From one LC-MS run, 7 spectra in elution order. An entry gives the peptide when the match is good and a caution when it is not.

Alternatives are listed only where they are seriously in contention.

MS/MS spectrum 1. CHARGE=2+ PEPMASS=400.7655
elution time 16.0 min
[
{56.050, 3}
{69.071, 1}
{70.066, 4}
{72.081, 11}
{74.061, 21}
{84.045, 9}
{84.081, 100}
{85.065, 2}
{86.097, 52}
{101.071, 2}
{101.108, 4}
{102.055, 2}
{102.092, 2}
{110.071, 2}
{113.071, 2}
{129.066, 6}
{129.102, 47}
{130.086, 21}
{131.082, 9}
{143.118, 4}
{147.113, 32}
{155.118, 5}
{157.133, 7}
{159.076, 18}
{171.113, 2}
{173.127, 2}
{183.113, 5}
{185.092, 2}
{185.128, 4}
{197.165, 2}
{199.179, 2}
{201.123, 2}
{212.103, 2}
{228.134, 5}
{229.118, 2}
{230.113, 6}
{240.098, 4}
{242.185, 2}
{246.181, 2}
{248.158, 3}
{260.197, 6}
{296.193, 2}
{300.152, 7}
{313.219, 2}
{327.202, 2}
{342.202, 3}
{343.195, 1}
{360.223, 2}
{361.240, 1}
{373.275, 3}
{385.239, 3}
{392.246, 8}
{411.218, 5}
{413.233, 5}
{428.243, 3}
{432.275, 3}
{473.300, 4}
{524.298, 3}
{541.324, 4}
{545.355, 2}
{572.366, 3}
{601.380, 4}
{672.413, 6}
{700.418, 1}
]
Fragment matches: 86.10 immonium L/I, 101.11 a1, 130.09 y1-NH3, 147.11 y1, 183.11 b2-NH3, 260.20 y2, 296.19 b3-NH3, 300.15 AID internal, 313.22 b3, 373.28 y3, 392.25 parent-NH3^2, 411.22 b4-NH3, 413.23 AIDI internal, 428.24 b4, 524.30 b5-NH3, 541.32 b5, 601.38 y5, 672.41 y6
Best hit: KAIDIIK
Conf.: tentative, 50%
Runners-up: KALDIIK, tentative, 50%

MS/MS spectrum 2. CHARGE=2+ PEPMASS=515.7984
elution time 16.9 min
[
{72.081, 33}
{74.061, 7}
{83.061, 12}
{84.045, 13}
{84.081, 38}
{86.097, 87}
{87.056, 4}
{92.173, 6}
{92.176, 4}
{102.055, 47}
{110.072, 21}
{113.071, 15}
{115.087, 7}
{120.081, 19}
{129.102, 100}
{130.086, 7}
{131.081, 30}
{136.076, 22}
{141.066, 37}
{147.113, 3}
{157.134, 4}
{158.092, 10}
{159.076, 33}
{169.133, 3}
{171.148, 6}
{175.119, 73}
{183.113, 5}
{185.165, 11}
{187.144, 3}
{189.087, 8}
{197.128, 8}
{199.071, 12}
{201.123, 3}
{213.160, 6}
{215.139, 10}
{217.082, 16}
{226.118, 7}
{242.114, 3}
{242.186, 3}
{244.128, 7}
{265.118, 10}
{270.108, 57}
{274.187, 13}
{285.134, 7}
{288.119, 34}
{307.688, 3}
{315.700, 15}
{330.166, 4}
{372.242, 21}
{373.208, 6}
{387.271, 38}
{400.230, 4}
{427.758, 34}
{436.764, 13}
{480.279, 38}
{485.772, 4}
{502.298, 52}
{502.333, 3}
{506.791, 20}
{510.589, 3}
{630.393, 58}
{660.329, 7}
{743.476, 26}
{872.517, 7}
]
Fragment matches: 72.08 immonium V, 84.05 immonium E-H2O, 84.08 immonium K-NH3, 86.10 immonium L/I, 102.06 immonium E, 131.08 a2, 141.07 b2-H2O, 158.09 y1-NH3, 159.08 b2, 175.12 y1, 185.17 IV-CO internal, 189.09 SE-CO internal, 199.07 SE-H2O internal, 213.16 IV internal, 217.08 SE internal, 242.19 LK internal, 244.13 KD internal, 270.11 b3-H2O, 274.19 y2, 288.12 b3, 315.70 y5^2, 330.17 SEL internal, 372.24 y6^2, 387.27 y3, 427.76 y7-H2O^2, 436.76 y7^2, 480.28 y8^2, 502.30 y4, 506.79 parent-H2O^2, 630.39 y5, 743.48 y6, 872.52 y7
Best hit: ASELKDIVR
Conf.: confident, 99%
Runners-up: n/a
From protein: TatD-related deoxyribonuclease (VSAL_I2247, B6EJ06)
Residues whose order the peaks leave open: none

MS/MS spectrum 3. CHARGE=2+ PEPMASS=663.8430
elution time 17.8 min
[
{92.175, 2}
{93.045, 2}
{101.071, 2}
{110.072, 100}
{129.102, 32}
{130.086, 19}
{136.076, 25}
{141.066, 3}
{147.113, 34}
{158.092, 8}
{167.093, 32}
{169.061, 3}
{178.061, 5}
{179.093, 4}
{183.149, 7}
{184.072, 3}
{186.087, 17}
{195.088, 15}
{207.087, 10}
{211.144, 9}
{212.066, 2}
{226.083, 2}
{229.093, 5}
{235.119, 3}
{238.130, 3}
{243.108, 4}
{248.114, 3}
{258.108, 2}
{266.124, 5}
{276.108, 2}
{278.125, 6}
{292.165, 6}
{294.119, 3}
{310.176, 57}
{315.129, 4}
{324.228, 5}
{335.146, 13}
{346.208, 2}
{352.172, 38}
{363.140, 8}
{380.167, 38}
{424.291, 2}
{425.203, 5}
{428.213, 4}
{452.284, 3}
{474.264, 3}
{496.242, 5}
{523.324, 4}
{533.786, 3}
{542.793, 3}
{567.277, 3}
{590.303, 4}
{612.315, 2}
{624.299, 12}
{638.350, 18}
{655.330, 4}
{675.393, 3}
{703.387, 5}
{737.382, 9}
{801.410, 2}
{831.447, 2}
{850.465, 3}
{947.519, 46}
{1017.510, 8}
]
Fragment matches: 110.07 immonium H, 129.10 y1-H2O, 130.09 y1-NH3, 136.08 immonium Y, 147.11 y1, 158.09 a2, 167.09 GH-CO internal, 169.06 b2-NH3, 183.15 PL-CO internal, 186.09 b2, 195.09 GH internal, 211.14 PL internal, 226.08 b3-NH3, 235.12 HP internal, 243.11 b3, 258.11 AAD internal, 266.12 AGH internal, 292.17 y2-H2O, 310.18 y2, 315.13 GAAD internal, 324.23 PLL internal, 352.17 a4, 363.14 b4-NH3, 380.17 b4, 425.20 y3, 452.28 PLLGA internal, 474.26 y9^2, 496.24 y4, 523.32 PLLGAA internal, 533.79 y10-H2O^2, 542.79 y10^2, 567.28 y5, 590.30 b6, 624.30 y6, 655.33 parent-NH3^2, 675.39 a7, 703.39 b7, 737.38 y7, 831.45 b9, 850.47 y8, 947.52 y9, 1017.51 b11
Best hit: NAGHPLLGAADYK
Conf.: confident, 99%
Runners-up: n/a
From protein: FAD dependent oxidoreductase (VSAL_I1514, B6EL99)
Residues whose order the peaks leave open: N1-A2

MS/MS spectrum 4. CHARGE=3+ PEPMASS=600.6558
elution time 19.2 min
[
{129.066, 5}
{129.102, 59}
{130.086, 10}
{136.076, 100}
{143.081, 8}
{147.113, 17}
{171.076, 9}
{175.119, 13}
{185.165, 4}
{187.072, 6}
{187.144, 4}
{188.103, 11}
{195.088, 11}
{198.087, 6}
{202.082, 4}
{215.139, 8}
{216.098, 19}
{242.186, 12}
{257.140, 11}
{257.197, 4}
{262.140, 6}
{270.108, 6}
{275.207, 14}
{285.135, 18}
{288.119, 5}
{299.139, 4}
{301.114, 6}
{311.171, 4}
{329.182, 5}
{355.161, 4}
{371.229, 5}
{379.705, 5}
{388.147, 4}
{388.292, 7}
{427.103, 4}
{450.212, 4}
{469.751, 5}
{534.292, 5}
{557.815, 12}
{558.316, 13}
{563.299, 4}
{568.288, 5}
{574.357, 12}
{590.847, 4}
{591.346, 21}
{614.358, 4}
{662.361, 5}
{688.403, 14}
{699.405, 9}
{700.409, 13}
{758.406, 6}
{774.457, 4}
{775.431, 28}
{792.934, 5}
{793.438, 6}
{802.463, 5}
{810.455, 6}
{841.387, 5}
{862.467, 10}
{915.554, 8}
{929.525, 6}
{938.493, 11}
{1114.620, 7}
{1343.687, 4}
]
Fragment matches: 129.10 y1-H2O, 130.09 y1-NH3, 136.08 immonium Y, 147.11 y1, 187.07 GE internal, 187.14 TL-CO internal, 188.10 a2, 198.09 b2-H2O, 202.08 SN internal, 215.14 TL internal, 216.10 b2, 242.19 LK internal, 257.20 y2-H2O, 275.21 y2, 301.11 NGE internal, 311.17 b3-H2O, 329.18 b3, 371.23 KLE internal, 379.71 y7-NH3^2, 388.15 SNGE internal, 388.29 y3, 469.75 y8^2, 534.29 KLEY internal, 574.36 y5, 688.40 y6, 699.41 b6, 758.41 y7-NH3, 775.43 y7, 792.93 y13^2, 793.44 y13^2+i, 862.47 b7, 938.49 y8, 1343.69 y11
Best hit: NTLKLEYYSNGEIKK
Conf.: confident, 99%
Runners-up: n/a
From protein: Exported protein (VSAL_II0969, B6ESN2)
Residues whose order the peaks leave open: N1-T2, L5-E6, G11-E12

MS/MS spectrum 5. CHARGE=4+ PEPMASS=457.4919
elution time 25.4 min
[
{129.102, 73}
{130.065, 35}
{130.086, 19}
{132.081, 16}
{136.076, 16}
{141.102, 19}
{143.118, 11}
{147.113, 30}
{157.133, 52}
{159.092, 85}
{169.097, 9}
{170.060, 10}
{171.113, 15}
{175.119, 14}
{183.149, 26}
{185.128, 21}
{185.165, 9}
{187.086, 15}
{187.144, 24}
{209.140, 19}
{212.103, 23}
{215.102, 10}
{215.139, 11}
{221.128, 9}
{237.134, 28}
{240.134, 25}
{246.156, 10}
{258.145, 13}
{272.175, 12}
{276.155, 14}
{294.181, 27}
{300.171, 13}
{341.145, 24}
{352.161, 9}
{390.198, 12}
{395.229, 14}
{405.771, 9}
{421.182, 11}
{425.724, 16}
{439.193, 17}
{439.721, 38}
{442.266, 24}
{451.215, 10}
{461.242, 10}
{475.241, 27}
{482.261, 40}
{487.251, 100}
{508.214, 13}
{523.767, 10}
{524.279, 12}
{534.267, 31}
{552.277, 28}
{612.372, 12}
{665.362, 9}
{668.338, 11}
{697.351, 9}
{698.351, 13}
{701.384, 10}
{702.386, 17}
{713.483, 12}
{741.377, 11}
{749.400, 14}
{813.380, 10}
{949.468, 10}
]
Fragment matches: 129.10 y1-H2O, 130.09 y1-NH3, 147.11 y1, 157.13 a2, 159.09 immonium W, 185.13 b2, 294.18 y2, 395.23 y3, 421.18 DHAP internal, 439.72 b8^2, 442.27 b4, 475.24 b9^2, 482.26 y4, 508.21 PSDHA internal, 523.77 b10^2, 668.34 y5, 741.38 b7, 949.47 b9
Best hit: AIEKPSDHAPIWSTFK
Conf.: confident, 99%
Runners-up: n/a
From protein: Exodeoxyribonuclease III (xthA, B6EH65)
Residues whose order the peaks leave open: A1-I2, E3-K4, P5-D7
Likely interfering peptide: HVDSLITIPNEK (3+), giving 237.13 b2, 276.16 y2, 352.16 b3, 390.20 y3, 439.19 b4, 487.25 y4, 552.28 b5, 665.36 b6, 701.38 y6

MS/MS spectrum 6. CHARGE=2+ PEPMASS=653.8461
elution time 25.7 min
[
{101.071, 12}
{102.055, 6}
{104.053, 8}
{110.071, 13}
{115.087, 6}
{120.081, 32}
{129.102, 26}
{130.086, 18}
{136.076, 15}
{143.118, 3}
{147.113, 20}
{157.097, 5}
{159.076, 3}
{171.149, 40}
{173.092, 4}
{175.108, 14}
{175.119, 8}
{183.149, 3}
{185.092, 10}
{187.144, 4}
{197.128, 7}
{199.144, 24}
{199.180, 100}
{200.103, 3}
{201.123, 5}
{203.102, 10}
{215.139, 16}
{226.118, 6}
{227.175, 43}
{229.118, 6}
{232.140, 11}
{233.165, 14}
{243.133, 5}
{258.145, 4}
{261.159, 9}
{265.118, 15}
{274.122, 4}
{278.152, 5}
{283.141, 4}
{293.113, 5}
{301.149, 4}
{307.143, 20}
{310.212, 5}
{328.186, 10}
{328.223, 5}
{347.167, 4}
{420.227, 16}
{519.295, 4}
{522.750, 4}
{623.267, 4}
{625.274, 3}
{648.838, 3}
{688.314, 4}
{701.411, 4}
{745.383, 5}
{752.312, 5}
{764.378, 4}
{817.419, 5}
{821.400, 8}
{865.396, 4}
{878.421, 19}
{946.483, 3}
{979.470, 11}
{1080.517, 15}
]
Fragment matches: 104.05 immonium M, 129.10 y1-H2O, 130.09 y1-NH3, 147.11 y1, 159.08 TG internal, 175.11 TT-CO internal, 185.09 TT-H2O internal, 187.14 IT-CO internal, 197.13 IT-H2O internal, 199.18 a2, 203.10 TT internal, 215.14 IT internal, 227.18 b2, 274.12 LC(cam) internal, 307.14 y2, 310.21 b3-H2O, 328.22 b3, 420.23 y3, 519.30 y4, 764.38 y7, 821.40 y8, 878.42 y9, 979.47 y10, 1080.52 y11
Best hit: IITTGGGGMVLC(cam)K
Conf.: confident, 99%
Runners-up: n/a
From protein: DegT/DnrJ/EryC1/StrS aminotransferase (VSAL_I0171, B6EPC8)
Residues whose order the peaks leave open: G7-M9

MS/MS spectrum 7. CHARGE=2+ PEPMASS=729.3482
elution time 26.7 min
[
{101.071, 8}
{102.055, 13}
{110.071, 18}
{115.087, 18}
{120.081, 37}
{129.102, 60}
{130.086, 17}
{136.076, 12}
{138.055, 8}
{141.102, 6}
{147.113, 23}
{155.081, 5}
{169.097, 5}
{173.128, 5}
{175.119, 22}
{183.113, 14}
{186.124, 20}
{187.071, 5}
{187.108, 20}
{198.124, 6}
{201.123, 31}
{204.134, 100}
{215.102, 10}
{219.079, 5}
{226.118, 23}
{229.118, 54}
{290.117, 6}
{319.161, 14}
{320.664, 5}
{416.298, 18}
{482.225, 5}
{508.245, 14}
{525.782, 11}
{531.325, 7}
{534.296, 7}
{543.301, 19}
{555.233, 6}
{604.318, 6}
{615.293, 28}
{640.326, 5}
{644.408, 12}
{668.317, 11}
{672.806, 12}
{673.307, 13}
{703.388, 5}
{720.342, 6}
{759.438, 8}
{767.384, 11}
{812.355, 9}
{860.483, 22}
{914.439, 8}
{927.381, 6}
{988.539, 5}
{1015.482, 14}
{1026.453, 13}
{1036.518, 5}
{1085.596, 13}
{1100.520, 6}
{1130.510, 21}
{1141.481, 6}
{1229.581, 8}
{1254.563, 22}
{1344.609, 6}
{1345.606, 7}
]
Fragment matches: 102.06 immonium E, 120.08 immonium F, 129.10 y1-H2O, 130.09 y1-NH3, 136.08 immonium Y, 147.11 y1, 186.12 y2-H2O, 187.11 y2-NH3, 201.12 a2, 204.13 y2, 215.10 DV internal, 229.12 b2, 319.16 y3, 482.23 y4, 508.25 y8^2, 615.29 y10^2, 672.81 y11^2, 673.31 y11^2+i, 720.34 parent-H2O^2, 914.44 y7, 1015.48 y8, 1130.51 y9, 1229.58 y10, 1254.56 b10, 1344.61 y11, 1345.61 y11+i
Best hit: IDVDTFREYDGK
Conf.: confident, 99%
Runners-up: n/a
From protein: Exported protein (VSAL_I1554, B6ELS1)
Residues whose order the peaks leave open: F6-E8
Likely interfering peptide: AM(ox)AAHGIVFGEPQTDIDKIR (3+), giving 175.12 y1, 219.08 b2, 290.12 b3, 416.30 y3, 531.33 y4, 555.23 b6, 644.41 y5, 668.32 b7, 759.44 y6, 767.38 b8, 860.48 y7, 988.54 y8, 1085.60 y9, 1100.52 b11

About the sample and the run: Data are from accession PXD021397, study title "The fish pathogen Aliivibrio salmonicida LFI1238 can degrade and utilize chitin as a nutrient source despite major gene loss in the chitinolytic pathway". Organism(s): Aliivibrio salmonicida LFI1238. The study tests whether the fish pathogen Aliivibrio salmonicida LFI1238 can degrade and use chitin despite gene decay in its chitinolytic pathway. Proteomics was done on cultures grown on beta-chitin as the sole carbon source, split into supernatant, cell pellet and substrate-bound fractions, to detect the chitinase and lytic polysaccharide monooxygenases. Conditions of this sample: strain: LFI1238; medium: minimal medium with 1% beta-chitin as sole carbon source; time: mid-exponential phase. The digestion used trypsin. Note that the data were acquired on Q Exactive with HCD fragmentation.